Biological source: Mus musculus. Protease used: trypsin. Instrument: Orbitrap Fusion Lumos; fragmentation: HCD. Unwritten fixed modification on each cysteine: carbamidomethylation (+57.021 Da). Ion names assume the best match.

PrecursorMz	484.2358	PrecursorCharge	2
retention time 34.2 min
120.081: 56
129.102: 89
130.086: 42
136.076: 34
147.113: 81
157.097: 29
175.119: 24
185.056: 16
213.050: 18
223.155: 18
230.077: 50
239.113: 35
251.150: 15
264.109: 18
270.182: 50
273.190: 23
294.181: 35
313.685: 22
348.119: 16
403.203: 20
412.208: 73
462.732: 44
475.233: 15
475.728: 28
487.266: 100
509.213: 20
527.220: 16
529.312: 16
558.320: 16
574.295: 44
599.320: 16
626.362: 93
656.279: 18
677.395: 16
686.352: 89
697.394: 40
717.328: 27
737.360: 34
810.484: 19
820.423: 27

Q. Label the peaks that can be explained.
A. 147.113 is y1 +K, 294.181 is y2 +F, 599.320 is y5 +ASF, 686.352 is y6 +S, 412.208 is y7++ +H, 527.220 is b5, 129.102 is y1-H2O, 130.086 is y1-NH3, 403.203 is y7-H2O++, 509.213 is b5-H2O, 656.279 is b6-H2O, 475.233 is precursor-H2O++, 120.081 is immonium F

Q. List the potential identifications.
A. (+43.01)-THSASFFK (high)

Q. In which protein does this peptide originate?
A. D-dopachrome decarboxylase (Ddt, O35215), residues 76 to 83 (not unique: other genes encoding it, 1).

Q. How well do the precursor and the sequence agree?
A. Compared with the calculated m/z (484.2352), the error amounts to +1.2 ppm.

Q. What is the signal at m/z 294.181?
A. The ion observed at m/z 294.181 is y2. It represents the last 2 residues (FK), charge 1+.

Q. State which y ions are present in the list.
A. y1, y2, y5, y6 and y7.